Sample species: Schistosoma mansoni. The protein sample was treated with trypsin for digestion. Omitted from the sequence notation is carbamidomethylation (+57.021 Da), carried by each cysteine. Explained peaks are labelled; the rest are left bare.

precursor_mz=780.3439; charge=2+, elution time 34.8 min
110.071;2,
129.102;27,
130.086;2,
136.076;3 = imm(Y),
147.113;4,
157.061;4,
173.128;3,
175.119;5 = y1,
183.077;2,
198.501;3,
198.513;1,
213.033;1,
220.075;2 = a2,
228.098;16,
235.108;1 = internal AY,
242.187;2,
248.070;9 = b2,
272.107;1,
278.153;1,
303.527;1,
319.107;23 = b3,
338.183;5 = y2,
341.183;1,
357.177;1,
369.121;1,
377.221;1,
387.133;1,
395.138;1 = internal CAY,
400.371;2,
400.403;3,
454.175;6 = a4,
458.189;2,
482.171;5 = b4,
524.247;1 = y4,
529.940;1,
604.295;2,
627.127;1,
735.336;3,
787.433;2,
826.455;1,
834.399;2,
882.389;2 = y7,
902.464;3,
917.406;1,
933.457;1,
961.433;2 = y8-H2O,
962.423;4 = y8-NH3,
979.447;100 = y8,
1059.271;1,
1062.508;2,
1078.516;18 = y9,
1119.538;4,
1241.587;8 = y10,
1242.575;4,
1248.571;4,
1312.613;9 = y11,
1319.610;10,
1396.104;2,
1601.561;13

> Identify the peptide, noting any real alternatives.
SCAYVPTQEGEYR
Estimated confidence: 99%

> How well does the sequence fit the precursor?
Theoretical m/z = 780.3434, thus error = +0.7 ppm.

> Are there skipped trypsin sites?
Zero.

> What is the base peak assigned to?
m/z 979.447 is due to y8, that is, the last 8 residues (PTQEGEYR), charge 1+.